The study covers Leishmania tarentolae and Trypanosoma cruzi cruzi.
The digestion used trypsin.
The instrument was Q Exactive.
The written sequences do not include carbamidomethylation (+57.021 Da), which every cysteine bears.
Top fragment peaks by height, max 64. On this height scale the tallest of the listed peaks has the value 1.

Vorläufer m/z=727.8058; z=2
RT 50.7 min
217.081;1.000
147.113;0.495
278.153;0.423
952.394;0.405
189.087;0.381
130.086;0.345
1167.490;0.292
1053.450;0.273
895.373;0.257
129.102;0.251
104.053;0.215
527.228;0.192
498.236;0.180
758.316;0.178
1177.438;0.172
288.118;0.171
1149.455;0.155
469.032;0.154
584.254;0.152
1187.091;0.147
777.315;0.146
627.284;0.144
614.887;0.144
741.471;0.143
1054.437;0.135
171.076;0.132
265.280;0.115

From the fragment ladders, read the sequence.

The precursor is at m/z 727.8058, its charge is 2+, and its neutral mass is 1453.597 Da.

The y ladder begins at 19.018 (water plus a proton) and is read from the C-terminus:
y1 147.113: +128.095 = K
y2 278.153: +131.040 = M
y4 498.236: +220.083 = a gap, perhaps G + Y
y5 627.284: +129.048 = E
y6 758.316: +131.032 = M
y7 895.373: +137.057 = H
y8 952.394: +57.021 = G
y9 1053.450: +101.056 = T
y10 1167.490: +114.040 = N
How far from the last y ion to MH+? 287.11 = a gap, perhaps T + W

b series, read from the N-terminus, beginning at a proton (1.007):
b2 217.081: +216.074 = a gap, perhaps D + T, or E + S
b3 288.118: +71.037 = A
b? 1177.438: +889.320 = an unresolved gap
Last b ion to MH+ minus water: 259.16 = an unresolved gap

The steps fix <gap 216.074>ANTGHME<gap 220.083>MK, where a mass stands for residues that they leave open.

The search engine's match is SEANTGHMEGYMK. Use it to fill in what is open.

216.074 Da is SE, whose residues add up to 216.075.
220.083 Da is GY, whose residues add up to 220.085.
The whole peptide comes to 1453.597 Da, against 1453.597 measured.

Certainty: 99%
Peak annotations: imm M at 104.053 | y1-H2O at 129.102 | y1-NH3 at 130.086 | y1 at 147.113 | a2 at 189.087 | b2 at 217.081 | y2 at 278.153 | b3 at 288.118 | y4 at 498.236 | y9^2 at 527.228 | y10^2 at 584.254 | y5 at 627.284 | y6 at 758.316 | y7 at 895.373 | y8 at 952.394 | y9 at 1053.450 | a11 at 1149.455 | y10 at 1167.490 | b11 at 1177.438